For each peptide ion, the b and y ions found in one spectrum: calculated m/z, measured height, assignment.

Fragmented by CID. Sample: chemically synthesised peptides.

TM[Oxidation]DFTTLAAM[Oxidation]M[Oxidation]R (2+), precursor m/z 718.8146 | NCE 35
249.090 ... 70 <b2>; 322.154 ... 61 <y2>; 364.117 ... 155 <b3>; 413.202 ... 58 <y7 2+>; 469.190 ... 332 <y3>
511.186 ... 238 <b4>; 537.260 ... 28 <y9 2+>; 540.227 ... 829 <y4>; 611.264 ... 1000 <y5>; 612.233 ... 349 <b5>
668.291 ... 116 <y11 2+>; 724.348 ... 101 <y6>; 825.396 ... 424 <y7>; 826.365 ... 327 <b7>; 897.402 ... 215 <b8>
926.443 ... 471 <y8>; 968.439 ... 89 <b9>; 1073.512 ... 123 <y9>; 1115.475 ... 67 <b10>; 1188.539 ... 332 <y10>
1262.510 ... 28 <b11>

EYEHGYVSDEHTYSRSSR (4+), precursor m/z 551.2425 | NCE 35
169.100 ... 2 <y4 3+>; 175.095 ... 9 <y3 2+>; 175.119 ... 9 <y1>; 198.110 ... 3 <y5 3+>; 252.465 ... 4 <y6 3+>
253.146 ... 5 <y4 2+>; 262.151 ... 8 <y2>; 280.111 ... 2 <b4 2+>; 293.113 ... 11 <b2>; 296.662 ... 26 <y5 2+>
331.834 ... 190 <y8 3+>; 349.183 ... 16 <y3>; 374.848 ... 508 <y9 3+>; 378.193 ... 114 <y6 2+>; 390.153 ... 6 <b6 2+>
413.190 ... 68 <y10 3+>; 422.156 ... 18 <b3>; 428.717 ... 264 <y7 2+>; 439.688 ... 19 <b7 2+>; 442.201 ... 404 <y11 3+>
449.514 ... 7 <b11 3+>; 475.224 ... 276 <y12 3+>; 483.197 ... 14 <b12 3+>; 483.204 ... 14 <b8 2+>; 497.247 ... 442 <y8 2+>
505.284 ... 26 <y4>; 529.578 ... 143 <y13 3+>; 537.551 ... 156 <b13 3+>; 548.585 ... 1 <y14 3+>; 559.215 ... 15 <b4>
561.768 ... 227 <y9 2+>; 566.562 ... 11 <b14 3+>; 592.316 ... 8 <y5>; 605.238 ... 8 <b10 2+>; 616.236 ... 16 <b5>
618.596 ... 16 <b15 3+>; 619.281 ... 357 <y10 2+>; 637.286 ... 117 <y16 3+>; 662.797 ... 1000 <y11 2+>; 673.768 ... 16 <b11 2+>
691.640 ... 77 <y17 3+>; 712.332 ... 265 <y12 2+>; 724.292 ... 27 <b12 2+>; 755.379 ... 10 <y6>; 779.299 ... 25 <b6>
793.863 ... 5 <y13 2+>; 805.823 ... 6 <b13 2+>; 822.374 ... 38 <y14 2+>; 849.339 ... 4 <b14 2+>; 856.427 ... 4 <y7>
878.368 ... 21 <b7>; 890.904 ... 1 <y15 2+>; 927.390 ... 4 <b15 2+>; 955.425 ... 9 <y16 2+>; 965.400 ... 1 <b8>
970.906 ... 2 <b16 2+>; 1014.422 ... 1 <b17 2+>; 1080.427 ... 26 <b9>; 1209.469 ... 7 <b10>

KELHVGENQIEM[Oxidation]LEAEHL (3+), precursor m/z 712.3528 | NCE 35
235.124 ... 5 <y4 2+>; 254.648 ... 12 <b4 2+>; 258.145 ... 22 <b2>; 269.161 ... 154 <y2>; 304.182 ... 11 <b5 2+>
356.187 ... 29 <y6 2+>; 371.229 ... 107 <b3>; 397.214 ... 31 <b7 2+>; 398.203 ... 94 <y3>; 454.235 ... 139 <b8 2+>
469.241 ... 477 <y4>; 494.226 ... 88 <y8 2+>; 508.288 ... 243 <b4>; 518.265 ... 499 <b9 2+>; 550.768 ... 109 <y9 2+>
574.807 ... 812 <b10 2+>; 598.283 ... 579 <y5>; 607.356 ... 420 <b5>; 614.798 ... 105 <y10 2+>; 639.328 ... 526 <b11 2+>
664.378 ... 118 <b6>; 671.819 ... 209 <y11 2+>; 711.367 ... 3 <y6>; 736.340 ... 26 <y12 2+>; 764.851 ... 308 <y13 2+>
769.388 ... 669 <b13 2+>; 793.420 ... 193 <b7>; 814.385 ... 331 <y14 2+>; 833.909 ... 698 <b14 2+>; 858.403 ... 539 <y7>
869.427 ... 203 <b15 2+>; 882.915 ... 218 <y15 2+>; 907.463 ... 125 <b8>; 933.949 ... 420 <b16 2+>; 939.457 ... 171 <y16 2+>
987.445 ... 1000 <y8>; 1002.478 ... 181 <b17 2+>; 1003.978 ... 265 <y17 2+>; 1035.522 ... 176 <b9>; 1100.529 ... 246 <y9>
1148.606 ... 156 <b10>; 1228.588 ... 18 <y10>; 1277.648 ... 24 <b11>; 1342.631 ... 15 <y11>; 1528.695 ... 12 <y13>
1537.768 ... 1 <b13>; 1627.763 ... 8 <y14>; 1666.811 ... 6 <b14>

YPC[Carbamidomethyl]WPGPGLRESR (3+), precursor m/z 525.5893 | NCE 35
175.119 ... 14 <y1>; 196.100 ... 1 <y3 2+>; 261.123 ... 47 <b2>; 262.151 ... 100 <y2>; 274.151 ... 2 <y4 2+>
359.204 ... 8 <y6 2+>; 391.194 ... 3 <y3>; 407.730 ... 7 <y7 2+>; 421.154 ... 87 <b3>; 436.241 ... 48 <y8 2+>
484.767 ... 1000 <y9 2+>; 547.295 ... 2 <y4>; 577.807 ... 249 <y10 2+>; 592.787 ... 3 <b10 2+>; 607.233 ... 82 <b4>
657.822 ... 682 <y11 2+>; 660.379 ... 8 <y5>; 700.824 ... 22 <b12 2+>; 704.286 ... 8 <b5>; 706.349 ... 226 <y12 2+>
717.400 ... 4 <y6>; 761.308 ... 9 <b6>; 814.453 ... 1 <y7>; 858.360 ... 1 <b7>; 871.474 ... 2 <y8>
915.382 ... 7 <b8>; 968.527 ... 1 <y9>; 1028.466 ... 2 <b9>; 1314.637 ... 1 <y11>

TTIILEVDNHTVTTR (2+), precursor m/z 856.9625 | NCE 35
276.167 ... 32 <y2>; 316.187 ... 115 <b3>; 377.214 ... 308 <y3>; 429.271 ... 166 <b4>; 472.233 ... 15 <y8 2+>
476.283 ... 190 <y4>; 521.767 ... 19 <y9 2+>; 542.355 ... 85 <b5>; 577.330 ... 387 <y5>; 586.289 ... 79 <y10 2+>
619.325 ... 11 <b11 2+>; 671.397 ... 118 <b6>; 699.373 ... 307 <y12 2+>; 714.389 ... 312 <y6>; 719.383 ... 14 <b13 2+>
770.466 ... 82 <b7>; 806.439 ... 77 <y14 2+>; 828.432 ... 788 <y7>; 885.493 ... 67 <b8>; 943.459 ... 926 <y8>
999.536 ... 44 <b9>; 1042.528 ... 817 <y9>; 1136.595 ... 197 <b10>; 1171.570 ... 1000 <y10>; 1237.642 ... 165 <b11>
1284.654 ... 580 <y11>; 1336.711 ... 198 <b12>; 1397.738 ... 131 <y12>; 1437.758 ... 44 <b13>; 1510.822 ... 19 <y13>
1538.806 ... 28 <b14>; 1611.870 ... 1 <y14>

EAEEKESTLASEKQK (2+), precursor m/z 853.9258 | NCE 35
275.171 ... 174 <y2>; 330.130 ... 110 <b3>; 403.266 ... 206 <y3>; 459.172 ... 60 <b4>; 496.275 ... 51 <y9 2+>
532.309 ... 203 <y4>; 587.267 ... 112 <b5>; 588.275 ... 8 <b11 2+>; 619.341 ... 750 <y5>; 624.843 ... 318 <y11 2+>
690.378 ... 667 <y6>; 716.310 ... 463 <b6>; 753.886 ... 202 <y13 2+>; 780.873 ... 749 <b14 2+>; 789.404 ... 1000 <y14 2+>
803.342 ... 583 <b7>; 803.462 ... 583 <y7>; 904.389 ... 418 <b8>; 904.510 ... 418 <y8>; 991.542 ... 942 <y9>
1017.474 ... 106 <b9>; 1088.511 ... 174 <b10>; 1120.584 ... 989 <y10>; 1248.679 ... 509 <y11>; 1304.585 ... 202 <b12>
1432.680 ... 284 <b13>; 1560.739 ... 19 <b14>

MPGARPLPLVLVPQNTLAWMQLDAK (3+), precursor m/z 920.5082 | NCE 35
286.122 ... 1 <b3>; 333.177 ... 28 <y3>; 353.184 ... 5 <y6 2+>; 357.159 ... 3 <b4>; 362.202 ... 2 <b7 2+>
410.729 ... 10 <b8 2+>; 446.223 ... 33 <y7 2+>; 446.261 ... 33 <y4>; 467.271 ... 32 <b9 2+>; 513.260 ... 18 <b5>
516.805 ... 171 <b10 2+>; 538.284 ... 12 <y9 2+>; 573.347 ... 560 <b11 2+>; 574.320 ... 115 <y5>; 610.313 ... 7 <b6>
622.881 ... 369 <b12 2+>; 645.829 ... 4 <y11 2+>; 671.407 ... 19 <b13 2+>; 705.360 ... 152 <y6>; 723.397 ... 54 <b7>
735.437 ... 23 <b14 2+>; 758.385 ... 1000 <y13 2+>; 792.458 ... 53 <b15 2+>; 807.919 ... 156 <y14 2+>; 820.450 ... 20 <b8>
842.982 ... 136 <b16 2+>; 864.461 ... 49 <y15 2+>; 891.439 ... 238 <y7>; 899.524 ... 150 <b17 2+>; 933.534 ... 61 <b9>
935.043 ... 56 <b18 2+>; 962.476 ... 218 <y8>; 970.537 ... 4 <y17 2+>; 1019.064 ... 16 <y18 2+>; 1028.082 ... 264 <b19 2+>
1032.602 ... 135 <b10>; 1075.560 ... 86 <y9>; 1075.606 ... 86 <y19 2+>; 1093.603 ... 168 <b20 2+>; 1145.686 ... 151 <b11>
1176.608 ... 49 <y10>; 1202.183 ... 3 <y21 2+>; 1214.174 ... 183 <b22 2+>; 1237.701 ... 14 <y22 2+>; 1244.755 ... 797 <b12>
1271.687 ... 122 <b23 2+>; 1290.651 ... 59 <y11>; 1307.206 ... 74 <b24 2+>; 1314.738 ... 8 <y24 2+>; 1341.807 ... 2 <b13>
1418.710 ... 16 <y12>; 1469.866 ... 6 <b14>; 1515.762 ... 813 <y13>; 1583.909 ... 2 <b15>; 1614.831 ... 25 <y14>
1727.915 ... 11 <y15>; 1940.067 ... 1 <y17>

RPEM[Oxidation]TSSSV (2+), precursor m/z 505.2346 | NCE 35
205.118 ... 337 <y2>; 254.161 ... 131 <b2>; 292.150 ... 169 <y3>; 316.147 ... 13 <b5 2+>; 359.663 ... 156 <b6 2+>
379.182 ... 57 <y4>; 383.204 ... 60 <b3>; 403.179 ... 72 <b7 2+>; 446.695 ... 1000 <b8 2+>; 480.230 ... 127 <y5>
530.239 ... 142 <b4>; 627.265 ... 59 <y6>; 631.287 ... 218 <b5>; 718.319 ... 740 <b6>; 756.308 ... 81 <y7>
805.351 ... 884 <b7>; 853.361 ... 6 <y8>; 892.383 ... 712 <b8>

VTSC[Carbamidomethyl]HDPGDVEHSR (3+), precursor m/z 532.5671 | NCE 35
175.119 ... 14 <y1>; 200.109 ... 35 <y3 2+>; 201.123 ... 51 <b2>; 262.151 ... 44 <y2>; 264.630 ... 12 <y4 2+>
288.155 ... 1 <b3>; 293.126 ... 1 <b5 2+>; 314.164 ... 113 <y5 2+>; 350.640 ... 10 <b6 2+>; 371.678 ... 23 <y6 2+>
399.166 ... 181 <b7 2+>; 399.210 ... 181 <y3>; 400.188 ... 47 <y7 2+>; 427.677 ... 66 <b8 2+>; 448.186 ... 27 <b4>
448.715 ... 1000 <y8 2+>; 485.190 ... 64 <b9 2+>; 506.228 ... 39 <y9 2+>; 528.253 ... 57 <y4>; 534.724 ... 1 <b10 2+>
574.758 ... 122 <y10 2+>; 585.245 ... 25 <b5>; 627.321 ... 79 <y5>; 654.773 ... 55 <y11 2+>; 667.775 ... 11 <b12 2+>
698.289 ... 464 <y12 2+>; 700.272 ... 421 <b6>; 711.291 ... 15 <b13 2+>; 742.348 ... 42 <y6>; 748.813 ... 176 <y13 2+>
797.325 ... 3 <b7>; 799.369 ... 15 <y7>; 854.346 ... 9 <b8>; 896.422 ... 90 <y8>; 969.373 ... 53 <b9>
1011.449 ... 6 <y9>; 1068.442 ... 8 <b10>; 1197.484 ... 8 <b11>

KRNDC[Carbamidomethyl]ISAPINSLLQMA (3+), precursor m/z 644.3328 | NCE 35
200.127 ... 1 <b3 2+>; 221.095 ... 40 <y2>; 285.203 ... 3 <b2>; 349.154 ... 20 <y3>; 394.198 ... 15 <b6 2+>
399.246 ... 5 <b3>; 462.238 ... 13 <y4>; 473.232 ... 68 <b8 2+>; 514.273 ... 12 <b4>; 575.322 ... 6 <y5>
578.301 ... 36 <b10 2+>; 635.322 ... 61 <b11 2+>; 662.354 ... 6 <y6>; 674.304 ... 4 <b5>; 678.838 ... 17 <b12 2+>
735.380 ... 164 <b13 2+>; 776.397 ... 13 <y7>; 787.388 ... 8 <b6>; 791.922 ... 208 <b14 2+>; 855.951 ... 1000 <b15 2+>
874.420 ... 7 <b7>; 889.481 ... 4 <y8>; 901.948 ... 49 <y16 2+>; 921.472 ... 79 <b16 2+>; 945.457 ... 3 <b8>
986.534 ... 22 <y9>; 1042.510 ... 1 <b9>; 1057.571 ... 7 <y10>; 1144.603 ... 4 <y11>; 1155.594 ... 1 <b10>
1269.637 ... 1 <b11>; 1417.718 ... 1 <y13>

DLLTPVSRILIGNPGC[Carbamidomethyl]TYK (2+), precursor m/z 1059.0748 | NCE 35
310.176 ... 26 <y2>; 342.202 ... 25 <b3>; 411.224 ... 57 <y3>; 443.250 ... 48 <b4>; 498.298 ... 17 <b9 2+>
505.242 ... 7 <y9 2+>; 540.303 ... 18 <b5>; 571.254 ... 63 <y4>; 611.382 ... 21 <b11 2+>; 618.326 ... 39 <y11 2+>
628.276 ... 46 <y5>; 639.371 ... 17 <b6>; 639.893 ... 17 <b12 2+>; 696.377 ... 15 <y12 2+>; 725.329 ... 759 <y6>
726.403 ... 177 <b7>; 739.893 ... 33 <y13 2+>; 745.440 ... 52 <b14 2+>; 773.951 ... 23 <b15 2+>; 789.427 ... 16 <y14 2+>
837.953 ... 425 <y15 2+>; 839.372 ... 158 <y7>; 853.967 ... 28 <b16 2+>; 882.504 ... 117 <b8>; 888.477 ... 216 <y16 2+>
896.393 ... 695 <y8>; 904.490 ... 22 <b17 2+>; 945.019 ... 198 <y17 2+>; 986.022 ... 82 <b18 2+>; 995.588 ... 171 <b9>
1009.477 ... 272 <y9>; 1108.672 ... 321 <b10>; 1122.561 ... 135 <y10>; 1221.757 ... 749 <b11>; 1235.645 ... 86 <y11>
1278.778 ... 177 <b12>; 1391.746 ... 23 <y12>; 1392.821 ... 1000 <b13>; 1478.778 ... 54 <y13>; 1489.874 ... 19 <b14>
1546.895 ... 62 <b15>; 1577.847 ... 20 <y14>; 1674.900 ... 226 <y15>; 1706.926 ... 60 <b16>; 1775.947 ... 36 <y16>
1807.974 ... 40 <b17>; 1971.037 ... 44 <b18>

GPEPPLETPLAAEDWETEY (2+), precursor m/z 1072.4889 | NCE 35
311.124 ... 13 <y2>; 381.177 ... 6 <b4>; 412.171 ... 111 <y3>; 478.230 ... 6 <b5>; 541.214 ... 61 <y4>
591.314 ... 117 <b6>; 720.356 ... 731 <b7>; 727.293 ... 41 <y5>; 821.404 ... 1000 <b8>; 842.320 ... 109 <y6>
918.457 ... 20 <b9>; 971.363 ... 363 <y7>; 1031.541 ... 438 <b10>; 1042.400 ... 567 <y8>; 1102.578 ... 776 <b11>
1113.437 ... 273 <y9>; 1173.615 ... 658 <b12>; 1226.521 ... 28 <y10>; 1302.658 ... 584 <b13>; 1323.574 ... 820 <y11>
1417.685 ... 207 <b14>; 1424.622 ... 525 <y12>; 1553.664 ... 90 <y13>; 1603.764 ... 275 <b15>; 1732.807 ... 401 <b16>
1763.801 ... 5 <y15>; 1833.854 ... 146 <b17>; 1860.854 ... 188 <y16>; 1962.897 ... 10 <b18>